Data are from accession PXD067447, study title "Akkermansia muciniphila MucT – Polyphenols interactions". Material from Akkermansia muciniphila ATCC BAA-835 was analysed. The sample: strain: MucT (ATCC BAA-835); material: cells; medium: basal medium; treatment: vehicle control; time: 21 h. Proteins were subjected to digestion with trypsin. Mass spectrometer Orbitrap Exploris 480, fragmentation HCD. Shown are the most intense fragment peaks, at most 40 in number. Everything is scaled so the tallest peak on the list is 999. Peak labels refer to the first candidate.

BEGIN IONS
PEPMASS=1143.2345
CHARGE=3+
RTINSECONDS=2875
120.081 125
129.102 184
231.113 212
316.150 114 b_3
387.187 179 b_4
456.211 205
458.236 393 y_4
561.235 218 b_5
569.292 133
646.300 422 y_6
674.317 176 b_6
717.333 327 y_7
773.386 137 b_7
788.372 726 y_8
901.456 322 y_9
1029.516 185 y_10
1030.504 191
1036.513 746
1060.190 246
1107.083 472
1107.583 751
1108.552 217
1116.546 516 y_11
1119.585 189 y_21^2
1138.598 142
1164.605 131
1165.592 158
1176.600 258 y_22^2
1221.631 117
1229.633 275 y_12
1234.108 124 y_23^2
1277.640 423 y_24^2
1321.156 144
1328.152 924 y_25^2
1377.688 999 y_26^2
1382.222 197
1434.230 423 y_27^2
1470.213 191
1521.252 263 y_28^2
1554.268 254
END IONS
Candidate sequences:
1) LSDAC(pam)IVTSDNPRSEEPLSIISQIAAGMPEGR (prob. 90%)
Monoisotopic mass: 3426.6759 Da | Error: +1.7 ppm | Bonds covered: 17 of 31 | Protein's organism: Akkermansia muciniphila | Observed mass: 3426.682 Da | Residues the ladder does not order: L1-D3, P12-I20, G27-M28, P29-R32